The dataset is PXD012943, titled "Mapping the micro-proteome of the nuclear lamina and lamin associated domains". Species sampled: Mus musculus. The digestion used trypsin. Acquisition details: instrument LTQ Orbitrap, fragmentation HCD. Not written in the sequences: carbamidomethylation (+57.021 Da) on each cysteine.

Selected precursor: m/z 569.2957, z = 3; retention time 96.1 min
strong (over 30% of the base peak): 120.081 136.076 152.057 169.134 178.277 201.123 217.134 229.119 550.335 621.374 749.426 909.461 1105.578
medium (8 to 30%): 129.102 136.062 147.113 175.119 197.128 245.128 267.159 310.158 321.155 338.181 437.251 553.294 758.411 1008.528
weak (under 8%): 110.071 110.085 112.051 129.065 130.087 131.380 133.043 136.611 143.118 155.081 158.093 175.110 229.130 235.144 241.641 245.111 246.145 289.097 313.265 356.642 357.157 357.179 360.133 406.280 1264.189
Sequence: DLQPFPVCQALVYR
How sure: 0.50
Next best: DLQPFPVCQAIVYR (prob. 0.50)
These differ only by I and L, which have the same mass.
Precursor neutral mass: 1704.865 Da
Annotated peaks for the first candidate:
  175.119 y1
  338.181 y2
  437.251 y3
  550.335 y4
  621.374 y5
  749.426 y6
  909.461 y7
  1008.528 y8
  1105.578 y9
  553.294 y9^2+
  229.119 b2
  357.179 b3
  158.093 y1-17
  321.155 y2-17
  267.159 y4-17^2+
  201.123 a2
  169.134 internal-PV-28
  197.128 internal-PV
  217.134 internal-PF-28
  245.128 internal-PF
  289.097 internal-CQ
  357.157 internal-PVC
  360.133 internal-CQA
  120.081 imm. F
  133.043 imm. C(cam)
  136.076 imm. Y